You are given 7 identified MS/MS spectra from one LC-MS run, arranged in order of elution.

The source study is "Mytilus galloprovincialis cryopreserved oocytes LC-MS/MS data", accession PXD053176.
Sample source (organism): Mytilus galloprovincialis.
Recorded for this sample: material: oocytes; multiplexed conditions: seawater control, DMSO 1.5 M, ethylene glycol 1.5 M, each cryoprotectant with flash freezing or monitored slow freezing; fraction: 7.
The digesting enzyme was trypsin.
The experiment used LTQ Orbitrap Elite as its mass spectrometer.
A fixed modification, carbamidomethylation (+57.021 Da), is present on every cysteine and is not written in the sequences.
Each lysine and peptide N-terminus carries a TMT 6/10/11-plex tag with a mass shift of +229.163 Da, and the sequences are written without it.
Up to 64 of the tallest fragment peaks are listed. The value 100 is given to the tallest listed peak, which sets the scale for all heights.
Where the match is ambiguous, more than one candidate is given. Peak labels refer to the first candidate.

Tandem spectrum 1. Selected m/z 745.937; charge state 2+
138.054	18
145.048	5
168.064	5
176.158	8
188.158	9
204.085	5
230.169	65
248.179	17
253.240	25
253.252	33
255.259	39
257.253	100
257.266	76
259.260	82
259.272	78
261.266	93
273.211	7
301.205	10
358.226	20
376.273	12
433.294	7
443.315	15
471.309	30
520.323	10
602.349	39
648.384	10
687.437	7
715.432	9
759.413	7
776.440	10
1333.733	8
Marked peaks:
* 230.169 = whole tag
* 602.349 = b4
* 471.309 = b3
* 358.226 = b2
* 443.315 = a3
* 376.273 = y1
* 520.323 = y3
* 301.205 = b1
* 776.440 = y5
* 648.384 = y4
* 715.432 = b5
* 433.294 = y2
* 687.437 = a5
* 273.211 = a1
* 759.413 = y5-NH3
Peptide call: AGLMIQQSGK
Assignment confidence: firm
Modified residues: only the fixed ones
Explained intensity: 30%
Backbone bonds with an ion: 9 of 9
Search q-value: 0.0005
Organism: Mytilus galloprovincialis

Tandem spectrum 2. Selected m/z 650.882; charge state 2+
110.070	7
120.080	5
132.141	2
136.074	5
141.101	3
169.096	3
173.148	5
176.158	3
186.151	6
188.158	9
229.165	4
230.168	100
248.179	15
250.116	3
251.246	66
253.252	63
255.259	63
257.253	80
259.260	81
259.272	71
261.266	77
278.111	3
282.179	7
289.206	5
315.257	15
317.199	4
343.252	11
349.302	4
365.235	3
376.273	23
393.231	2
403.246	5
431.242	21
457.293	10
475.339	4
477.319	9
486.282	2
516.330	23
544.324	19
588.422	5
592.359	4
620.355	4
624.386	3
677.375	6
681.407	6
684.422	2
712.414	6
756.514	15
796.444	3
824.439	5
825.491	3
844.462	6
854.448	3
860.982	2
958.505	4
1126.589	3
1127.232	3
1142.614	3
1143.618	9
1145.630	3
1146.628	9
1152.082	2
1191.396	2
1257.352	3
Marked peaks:
* 230.168 = whole tag
* 376.273 = y1
* 315.257 = a1
* 343.252 = b1
* 457.293 = b2
* 477.319 = y2
* 844.462 = y5
* 681.407 = y4
* 677.375 = b4
* 136.074 = imm. Y
* 824.439 = b5
* 120.080 = imm. F
* 620.355 = b3
* 592.359 = a3
* 958.505 = y6
* 624.386 = y3
* 796.444 = a5
Peptide call: INYGFTK
Assignment confidence: good
Modified residues: only the fixed ones
Explained intensity: 23%
Backbone bonds with an ion: 6 of 6
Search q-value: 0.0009

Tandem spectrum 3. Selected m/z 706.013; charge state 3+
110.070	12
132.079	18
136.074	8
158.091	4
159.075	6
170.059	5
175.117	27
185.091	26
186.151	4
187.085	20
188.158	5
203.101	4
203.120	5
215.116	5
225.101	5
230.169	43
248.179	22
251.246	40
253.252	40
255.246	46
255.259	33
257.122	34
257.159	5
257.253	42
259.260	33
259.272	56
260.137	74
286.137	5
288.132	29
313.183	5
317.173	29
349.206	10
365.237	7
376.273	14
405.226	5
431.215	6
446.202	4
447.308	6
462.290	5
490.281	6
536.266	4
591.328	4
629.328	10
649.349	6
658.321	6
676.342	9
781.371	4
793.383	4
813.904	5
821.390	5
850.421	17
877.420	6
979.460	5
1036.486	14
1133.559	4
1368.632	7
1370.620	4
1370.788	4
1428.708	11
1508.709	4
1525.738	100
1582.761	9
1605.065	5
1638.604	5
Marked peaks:
* 230.169 = whole tag
* 175.117 = y1
* 850.421 = y7
* 1036.486 = y9
* 136.074 = imm. Y
* 649.349 = y5
* 979.460 = y8
* 405.226 = y3
* 257.159 = y2-NH3
* 203.120 = y3++
* 536.266 = y4
* 158.091 = y1-NH3
Peptide call: TWTTTPYGESNLMMVR
Assignment confidence: good
Modified residues: only the fixed ones
Explained intensity: 14%
Backbone bonds with an ion: 7 of 15
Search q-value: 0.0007

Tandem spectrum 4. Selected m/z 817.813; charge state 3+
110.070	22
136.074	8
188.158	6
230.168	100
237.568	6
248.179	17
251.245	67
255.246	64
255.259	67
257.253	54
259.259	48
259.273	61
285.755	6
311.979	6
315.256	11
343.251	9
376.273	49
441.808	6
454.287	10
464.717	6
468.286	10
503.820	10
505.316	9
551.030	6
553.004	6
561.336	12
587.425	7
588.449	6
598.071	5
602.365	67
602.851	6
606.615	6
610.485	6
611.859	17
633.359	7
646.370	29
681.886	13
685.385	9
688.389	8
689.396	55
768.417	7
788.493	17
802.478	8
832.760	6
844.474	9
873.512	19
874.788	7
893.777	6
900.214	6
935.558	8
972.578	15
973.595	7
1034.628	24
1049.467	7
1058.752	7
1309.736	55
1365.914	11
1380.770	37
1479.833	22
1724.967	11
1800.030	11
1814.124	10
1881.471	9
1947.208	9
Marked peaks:
* 230.168 = whole tag
* 602.365 = y3
* 689.396 = y4
* 1309.736 = b8
* 376.273 = y1
* 1380.770 = b9
* 646.370 = b8-H2O++
* 1034.628 = b5
* 1479.833 = b10
* 873.512 = y6
* 611.859 = b7++
* 788.493 = b3
* 972.578 = y7
* 681.886 = b9-H2O++
* 561.336 = b6++
* 468.286 = b4++
* 505.316 = y2
* 802.478 = y5
* 935.558 = b4
* 587.425 = b1
* 602.851 = b7-H2O++
Peptide call: KSNFVSTSAVVALSPEK
Assignment confidence: firm
Modified residues: only the fixed ones
Explained intensity: 46%
Backbone bonds with an ion: 15 of 16
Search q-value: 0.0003
Organism: Mytilus galloprovincialis

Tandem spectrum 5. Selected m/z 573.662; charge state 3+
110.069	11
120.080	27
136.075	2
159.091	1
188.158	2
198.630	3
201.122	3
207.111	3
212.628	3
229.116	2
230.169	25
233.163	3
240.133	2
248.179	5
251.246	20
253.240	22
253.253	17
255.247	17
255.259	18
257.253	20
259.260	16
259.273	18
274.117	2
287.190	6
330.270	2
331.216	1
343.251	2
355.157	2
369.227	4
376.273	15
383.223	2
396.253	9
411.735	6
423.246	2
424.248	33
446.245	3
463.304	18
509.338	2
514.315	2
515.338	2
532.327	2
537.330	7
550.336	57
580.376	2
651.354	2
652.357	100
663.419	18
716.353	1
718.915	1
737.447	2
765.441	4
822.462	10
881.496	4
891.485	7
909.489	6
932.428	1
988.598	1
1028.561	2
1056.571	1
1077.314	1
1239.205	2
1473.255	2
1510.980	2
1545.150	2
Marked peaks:
* 652.357 = b4
* 550.336 = y3
* 424.248 = b2
* 120.080 = imm. F
* 230.169 = whole tag
* 463.304 = y2
* 663.419 = y4
* 376.273 = y1
* 110.069 = imm. H
* 822.462 = b6
* 396.253 = a2
* 891.485 = b7-H2O
* 537.330 = b3
* 411.735 = b6++
* 287.190 = b1
* 909.489 = b7
* 881.496 = a7
* 765.441 = b5
* 446.245 = b7-H2O++
* 201.122 = int. IS
* 212.628 = b2++
* 737.447 = a5
* 509.338 = a3
* 383.223 = b5++
* 229.116 = int. LD
* 532.327 = y3-H2O
Peptide call: GHLDIGSFISSK
Assignment confidence: firm
Modified residues: only the fixed ones
Explained intensity: 65%
Backbone bonds with an ion: 11 of 11
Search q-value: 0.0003

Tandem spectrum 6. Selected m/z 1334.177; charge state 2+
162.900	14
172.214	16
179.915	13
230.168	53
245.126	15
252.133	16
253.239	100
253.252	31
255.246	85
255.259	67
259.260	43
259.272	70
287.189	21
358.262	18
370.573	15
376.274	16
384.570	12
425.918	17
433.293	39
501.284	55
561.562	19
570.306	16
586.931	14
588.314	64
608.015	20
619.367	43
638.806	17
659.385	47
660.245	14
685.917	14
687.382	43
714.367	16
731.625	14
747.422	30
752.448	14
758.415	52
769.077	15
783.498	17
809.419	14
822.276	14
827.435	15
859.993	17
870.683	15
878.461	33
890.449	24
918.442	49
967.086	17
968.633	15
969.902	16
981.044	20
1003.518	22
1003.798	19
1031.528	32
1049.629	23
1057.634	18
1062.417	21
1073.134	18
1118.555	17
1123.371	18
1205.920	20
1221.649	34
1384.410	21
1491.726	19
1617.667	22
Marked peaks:
* 588.314 = b4
* 501.284 = b3
* 230.168 = whole tag
* 758.415 = b6
* 918.442 = b7
* 659.385 = a5
* 687.382 = b5
* 619.367 = y3
* 433.293 = y2
* 1221.649 = y9
* 878.461 = y6
* 1031.528 = b8
* 747.422 = y5
* 890.449 = a7
* 287.189 = b1
* 358.262 = a2
* 1118.555 = b9
* 376.274 = y1
* 570.306 = b4-H2O
Peptide call: GVDSVACISVNDPFVMGAWGK
Assignment confidence: firm
Modified residues: only the fixed ones
Explained intensity: 39%
Backbone bonds with an ion: 14 of 20
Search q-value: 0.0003
Organism: Mytilus galloprovincialis

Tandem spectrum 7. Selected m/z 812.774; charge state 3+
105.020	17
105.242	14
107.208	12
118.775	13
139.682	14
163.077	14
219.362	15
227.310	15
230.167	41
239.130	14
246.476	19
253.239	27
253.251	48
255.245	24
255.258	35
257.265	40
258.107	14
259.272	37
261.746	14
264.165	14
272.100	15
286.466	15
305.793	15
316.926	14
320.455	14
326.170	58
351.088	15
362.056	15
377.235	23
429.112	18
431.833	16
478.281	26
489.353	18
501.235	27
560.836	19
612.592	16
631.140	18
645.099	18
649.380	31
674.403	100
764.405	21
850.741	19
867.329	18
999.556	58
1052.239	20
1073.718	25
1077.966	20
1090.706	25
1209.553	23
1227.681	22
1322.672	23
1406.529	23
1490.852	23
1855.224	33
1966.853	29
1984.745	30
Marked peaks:
* 674.403 = b4
* 326.170 = int. PLD
* 999.556 = b7
* 230.167 = whole tag
* 649.380 = y3
* 478.281 = b2
* 377.235 = b1
* 764.405 = y4
* 489.353 = y2
Peptide call: FTPVPLDLISSCIDCLK
Assignment confidence: good
Modified residues: only the fixed ones
Explained intensity: 28%
Backbone bonds with an ion: 7 of 16
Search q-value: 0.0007
Organism: Mytilus galloprovincialis